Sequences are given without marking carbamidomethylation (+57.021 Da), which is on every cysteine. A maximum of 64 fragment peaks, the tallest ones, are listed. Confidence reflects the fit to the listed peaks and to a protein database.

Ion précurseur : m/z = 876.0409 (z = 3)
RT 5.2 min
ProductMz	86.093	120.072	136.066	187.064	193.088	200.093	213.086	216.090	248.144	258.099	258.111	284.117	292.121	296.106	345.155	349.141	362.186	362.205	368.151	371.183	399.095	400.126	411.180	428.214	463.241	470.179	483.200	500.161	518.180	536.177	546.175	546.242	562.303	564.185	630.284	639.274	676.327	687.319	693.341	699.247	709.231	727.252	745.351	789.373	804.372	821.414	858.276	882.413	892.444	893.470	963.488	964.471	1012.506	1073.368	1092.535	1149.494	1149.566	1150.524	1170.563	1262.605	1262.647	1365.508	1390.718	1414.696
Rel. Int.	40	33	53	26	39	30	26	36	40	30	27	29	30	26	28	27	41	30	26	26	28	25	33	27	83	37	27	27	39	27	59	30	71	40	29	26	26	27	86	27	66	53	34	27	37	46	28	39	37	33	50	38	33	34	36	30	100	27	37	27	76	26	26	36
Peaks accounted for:
y3+ +NTK: 362.205
y4+ +T: 463.241
y5+ +V: 562.303
y6+ +M: 693.341
y7+ +Q: 821.414
y8+ +A: 892.444
y9+ +A: 963.488
y10+ +E: 1092.535
y11+ +G: 1149.566
y12+ +I: 1262.647
y13+ +Q: 1390.718
b5+: 564.185
b6+ +Y: 727.252
b7+ +M: 858.276
b10+ +SAG: 1073.368
y6-NH3+: 676.327
y7-NH3+: 804.372
y13-NH3++: 687.319
b5-H2O+: 546.175
b6-H2O+: 709.231
internal GEA: 258.111
internal QIGE: 428.214
imm. L/I: 86.093
Likeliest peptide: EDDGFYMSAGYQIGEAAQMVTNTK (99%)
Calculated mass: 2625.1363 Da | Precursor error: -13.5 ppm | Bond coverage: 15 of 23 | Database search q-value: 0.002 | Observed mass: 2625.101 Da | Termini: one end was not made by the enzyme | Order not shown by the fragments: E1-F5, S8-G10, N22-K24

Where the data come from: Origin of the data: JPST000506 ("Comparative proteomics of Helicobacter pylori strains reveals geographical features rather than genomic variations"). Recorded for this sample: organism: Helicobacter pylori. Digestion enzyme: trypsin.